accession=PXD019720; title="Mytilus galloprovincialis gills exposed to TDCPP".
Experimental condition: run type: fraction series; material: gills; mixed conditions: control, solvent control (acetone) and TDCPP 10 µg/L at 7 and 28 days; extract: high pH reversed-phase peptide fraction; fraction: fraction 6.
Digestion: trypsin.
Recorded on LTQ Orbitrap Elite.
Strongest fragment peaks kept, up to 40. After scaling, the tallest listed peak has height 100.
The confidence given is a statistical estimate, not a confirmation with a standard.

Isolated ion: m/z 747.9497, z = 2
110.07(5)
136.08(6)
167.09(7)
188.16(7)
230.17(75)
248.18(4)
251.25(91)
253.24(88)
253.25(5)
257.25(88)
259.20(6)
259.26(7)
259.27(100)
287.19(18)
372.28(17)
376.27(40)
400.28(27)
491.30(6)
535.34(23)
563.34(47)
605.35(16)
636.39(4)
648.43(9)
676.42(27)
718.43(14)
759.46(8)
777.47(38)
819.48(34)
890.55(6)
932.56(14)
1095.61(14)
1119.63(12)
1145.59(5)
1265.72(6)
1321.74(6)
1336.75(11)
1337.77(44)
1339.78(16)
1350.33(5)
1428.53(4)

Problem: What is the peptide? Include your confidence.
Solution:
  [TMT6plex]-GLYITINDK[TMT6plex]: 99%

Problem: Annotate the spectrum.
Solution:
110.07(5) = unknown
136.08(6) = Imm-Y
167.09(7) = unknown
188.16(7) = unknown
230.17(75) = cleaved tag
248.18(4) = unknown
251.25(91) = unknown
253.24(88) = unknown
253.25(5) = unknown
257.25(88) = unknown
259.20(6) = a1
259.26(7) = unknown
259.27(100) = unknown
287.19(18) = b1
372.28(17) = a2
376.27(40) = y1
400.28(27) = b2
491.30(6) = y2
535.34(23) = a3
563.34(47) = b3
605.35(16) = y3
636.39(4) = unknown
648.43(9) = a4
676.42(27) = b4
718.43(14) = y4
759.46(8) = b5-H2O
777.47(38) = b5
819.48(34) = y5
890.55(6) = b6
932.56(14) = y6
1095.61(14) = y7
1119.63(12) = b8
1145.59(5) = unknown
1265.72(6) = unknown
1321.74(6) = unknown
1336.75(11) = unknown
1337.77(44) = unknown
1339.78(16) = unknown
1350.33(5) = unknown
1428.53(4) = unknown

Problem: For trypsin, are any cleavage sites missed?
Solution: The peptide contains none.

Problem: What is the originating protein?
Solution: Malic enzyme (MGAL_10B065400, A0A8B6DXM7), residues 168 to 176.

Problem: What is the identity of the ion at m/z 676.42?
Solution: You are looking at b4 at m/z 676.42, which corresponds to the first 4 residues (GLYI), charge 1+.